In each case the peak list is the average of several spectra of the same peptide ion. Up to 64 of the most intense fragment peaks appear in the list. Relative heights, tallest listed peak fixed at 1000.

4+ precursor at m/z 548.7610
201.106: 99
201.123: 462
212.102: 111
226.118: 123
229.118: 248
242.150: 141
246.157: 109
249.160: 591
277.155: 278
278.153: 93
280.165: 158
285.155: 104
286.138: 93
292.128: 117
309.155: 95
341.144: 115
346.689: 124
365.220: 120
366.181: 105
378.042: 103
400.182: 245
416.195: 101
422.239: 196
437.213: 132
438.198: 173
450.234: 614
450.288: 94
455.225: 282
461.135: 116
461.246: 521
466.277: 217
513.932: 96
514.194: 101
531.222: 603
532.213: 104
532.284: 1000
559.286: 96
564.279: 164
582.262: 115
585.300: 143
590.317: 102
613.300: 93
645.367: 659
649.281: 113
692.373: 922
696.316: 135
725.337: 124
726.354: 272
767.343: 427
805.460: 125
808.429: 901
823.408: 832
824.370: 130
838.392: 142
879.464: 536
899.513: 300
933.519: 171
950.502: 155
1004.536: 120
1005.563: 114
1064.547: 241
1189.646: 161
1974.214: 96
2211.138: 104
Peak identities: 201.12 is a2, 212.10 is internal PN, 229.12 is b2, 246.16 is y2, 249.16 is internal YL-CO, 277.16 is internal YL, 278.15 is internal YL 13C, 285.16 is internal LGN, 286.14 is b3, 309.16 is internal PPN, 400.18 is b4, 422.24 is internal PPNI, 461.25 is y4, 532.28 is y5, 582.26 is internal PPNIC[Carbamidomethyl], 645.37 is y6, 696.32 is internal PPNIC[Carbamidomethyl]N, 726.35 is y13^2, 808.43 is y7, 823.41 is y15^2, 879.46 is y8, 950.50 is y9, 1064.55 is y10
First choice: DLGNM[Oxidation]PPNIC[Carbamidomethyl]NAAYLASQAR (confidence 0.70) / DLGNMP[Oxidation]PNIC[Carbamidomethyl]NAAYLASQAR (confidence 0.15) / DLGNMPP[Oxidation]NIC[Carbamidomethyl]NAAYLASQAR (confidence 0.15)
Protein's organism: Escherichia coli

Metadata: Origin (species): Escherichia coli. Dissociation method: HCD.